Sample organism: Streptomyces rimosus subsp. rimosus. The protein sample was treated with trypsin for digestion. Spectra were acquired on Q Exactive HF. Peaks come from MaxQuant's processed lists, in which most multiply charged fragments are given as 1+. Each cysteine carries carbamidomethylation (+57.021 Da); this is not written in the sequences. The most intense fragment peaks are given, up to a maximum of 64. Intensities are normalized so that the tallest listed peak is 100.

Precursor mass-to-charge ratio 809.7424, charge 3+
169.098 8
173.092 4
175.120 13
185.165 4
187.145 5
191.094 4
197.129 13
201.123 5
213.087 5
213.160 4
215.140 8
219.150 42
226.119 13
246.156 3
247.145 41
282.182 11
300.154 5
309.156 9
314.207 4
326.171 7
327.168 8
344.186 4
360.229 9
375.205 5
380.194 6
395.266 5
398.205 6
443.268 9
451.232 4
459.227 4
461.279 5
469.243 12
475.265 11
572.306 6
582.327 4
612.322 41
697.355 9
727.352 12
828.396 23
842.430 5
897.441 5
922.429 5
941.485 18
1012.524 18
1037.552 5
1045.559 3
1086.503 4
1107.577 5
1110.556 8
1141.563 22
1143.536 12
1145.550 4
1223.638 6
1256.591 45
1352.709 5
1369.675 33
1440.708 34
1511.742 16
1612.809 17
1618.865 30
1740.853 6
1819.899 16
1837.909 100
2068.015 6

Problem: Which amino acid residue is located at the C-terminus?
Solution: R, arginine.

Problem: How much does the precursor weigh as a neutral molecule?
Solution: 2426.205 Da, calculated as (m/z − 1.00728) × 3.

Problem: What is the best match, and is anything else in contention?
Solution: FVLTEPGATAALDEALTDHGATAR
Posterior probability: 99%

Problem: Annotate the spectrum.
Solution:
* 175.120 = y1 +R
* 246.156 = y2 +A
* 475.265 = y5 +GAT
* 612.322 = y6 +H
* 727.352 = y7 +D
* 828.396 = y8 +T
* 941.485 = y9 +L
* 1012.524 = y10 +A
* 1141.563 = y11 +E
* 1256.591 = y12 +D
* 1369.675 = y13 +L
* 1440.708 = y14 +A
* 1511.742 = y15 +A
* 1612.809 = y16 +T
* 842.430 = y17(2+) +A
* 1740.853 = y18 +G
* 1837.909 = y19 +P
* 2068.015 = y21 +TE
* 247.145 = b2 +FV
* 360.229 = b3 +L
* 461.279 = b4 +T
* 1819.899 = y19-H2O
* 443.268 = b4-H2O
* 572.306 = b5-H2O
* 219.150 = a2
* 173.092 = int. AT
* 185.165 = int. VL-CO
* 187.145 = int. LT-CO
* 197.129 = int. LT-H2O
* 213.160 = int. VL
* 215.140 = int. LT
* 226.119 = int. PGA
* 314.207 = int. VLT
* 327.168 = int. PGAT
* 398.205 = int. PGATA
* 469.243 = int. PGATAA

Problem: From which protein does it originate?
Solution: Tyrocidine synthase 3 (tycC7, A0ABY3ZDT2), residues 339 to 362.

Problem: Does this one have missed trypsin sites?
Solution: Zero missed sites.

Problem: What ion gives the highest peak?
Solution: The peak at m/z 1837.909 is y19: the last 19 residues (PGATAALDEALTDHGATAR), charge 1+.

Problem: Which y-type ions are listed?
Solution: y1, y2, y5, y6, y7, y8, y9, y10, y11, y12, y13, y14, y15, y16, y17, y18, y19 and y21.